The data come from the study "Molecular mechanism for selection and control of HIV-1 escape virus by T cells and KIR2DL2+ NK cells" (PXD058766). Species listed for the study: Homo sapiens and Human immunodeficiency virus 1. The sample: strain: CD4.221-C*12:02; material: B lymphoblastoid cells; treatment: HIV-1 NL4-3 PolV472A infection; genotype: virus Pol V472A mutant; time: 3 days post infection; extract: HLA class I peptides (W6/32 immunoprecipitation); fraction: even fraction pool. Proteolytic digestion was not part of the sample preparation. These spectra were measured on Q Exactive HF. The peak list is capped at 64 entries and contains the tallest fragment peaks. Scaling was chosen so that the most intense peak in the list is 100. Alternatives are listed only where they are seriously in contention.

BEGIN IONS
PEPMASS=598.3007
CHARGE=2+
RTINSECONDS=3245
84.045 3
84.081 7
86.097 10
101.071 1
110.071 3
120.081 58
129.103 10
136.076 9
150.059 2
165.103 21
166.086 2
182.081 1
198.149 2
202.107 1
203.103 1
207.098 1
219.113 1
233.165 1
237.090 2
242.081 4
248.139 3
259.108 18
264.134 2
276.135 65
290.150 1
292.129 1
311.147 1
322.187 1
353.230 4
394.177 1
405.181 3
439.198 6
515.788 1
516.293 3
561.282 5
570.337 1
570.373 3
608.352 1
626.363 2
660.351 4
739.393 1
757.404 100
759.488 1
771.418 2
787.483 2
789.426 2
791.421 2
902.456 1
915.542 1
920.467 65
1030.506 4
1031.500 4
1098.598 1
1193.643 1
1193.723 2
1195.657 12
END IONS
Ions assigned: 150.059 is y1, 237.090 is y2, 405.181 is y4, 561.282 is y5, 660.351 is y6, 757.404 is y7, 920.467 is y8, 276.135 is b2, 439.198 is b3, 791.421 is b6, 739.393 is y7-H2O, 902.456 is y8-H2O, 1030.506 is y9-H2O, 1031.500 is y9-NH3, 259.108 is b2-NH3, 248.139 is a2, 264.134 is int QY-CO, 292.129 is int QY, 353.230 is int PVR, 516.293 is int YPVR, 608.352 is int PVRPAS, 84.045 is immonium Q-NH3, 101.071 is immonium Q, 120.081 is immonium F, 136.076 is immonium Y
Candidate: FQYPVRPASM
P(correct): 0.99
Theoretical neutral mass: 1194.5856 Da
Intensity explained: 78%
Cleavages seen: 7 of 9
Source protein: DNA-directed RNA polymerase III subunit RPC5 (POLR3E, Q9NVU0)
Residues: 28-37
Taxon: Homo sapiens
Order not shown by the fragments: F1-Q2, P7-A8